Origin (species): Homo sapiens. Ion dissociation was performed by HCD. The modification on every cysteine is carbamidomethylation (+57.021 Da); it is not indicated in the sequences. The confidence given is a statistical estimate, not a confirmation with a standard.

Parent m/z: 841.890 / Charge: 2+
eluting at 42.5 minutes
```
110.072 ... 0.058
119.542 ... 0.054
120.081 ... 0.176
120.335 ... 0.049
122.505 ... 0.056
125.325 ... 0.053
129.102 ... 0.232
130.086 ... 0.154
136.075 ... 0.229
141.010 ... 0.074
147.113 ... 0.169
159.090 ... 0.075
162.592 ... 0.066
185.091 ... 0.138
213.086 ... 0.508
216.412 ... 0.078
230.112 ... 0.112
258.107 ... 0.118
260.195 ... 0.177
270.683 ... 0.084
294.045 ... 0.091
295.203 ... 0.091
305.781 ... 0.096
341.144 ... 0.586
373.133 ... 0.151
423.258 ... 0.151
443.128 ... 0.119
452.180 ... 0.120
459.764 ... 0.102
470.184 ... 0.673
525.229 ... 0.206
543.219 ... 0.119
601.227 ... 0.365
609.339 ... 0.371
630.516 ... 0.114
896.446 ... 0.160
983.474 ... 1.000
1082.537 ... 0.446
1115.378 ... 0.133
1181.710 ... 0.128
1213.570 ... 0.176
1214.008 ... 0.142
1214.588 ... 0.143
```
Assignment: PDQEMVSASEWYLK (0.99)
Molecular formula: C75H111N17O25S; Monoisotopic mass: 1681.7658 Da; Protein: 4-hydroxyphenylpyruvate dioxygenase (HPD, P32754); Residues: 189-202; Organism: Homo sapiens; Observed mass: 1681.765 Da; Residues the ladder does not order: P1-D2, A8-E10
Peak identities: [(983.474, "y8+"), (470.184, "b4+"), (341.144, "b3+"), (213.086, "b2+"), (1082.537, "y9+"), (609.339, "y4+"), (601.227, "b5+"), (129.102, "y1-H2O+"), (136.075, "Y immonium"), (260.195, "y2+"), (1213.570, "y10+"), (147.113, "y1+"), (896.446, "y7+"), (130.086, "y1-NH3+"), (373.133, "DQE internal"), (423.258, "y3+"), (185.091, "a2+"), (452.180, "b4-H2O+"), (258.107, "QE internal"), (230.112, "QE-CO internal"), (159.090, "W immonium")]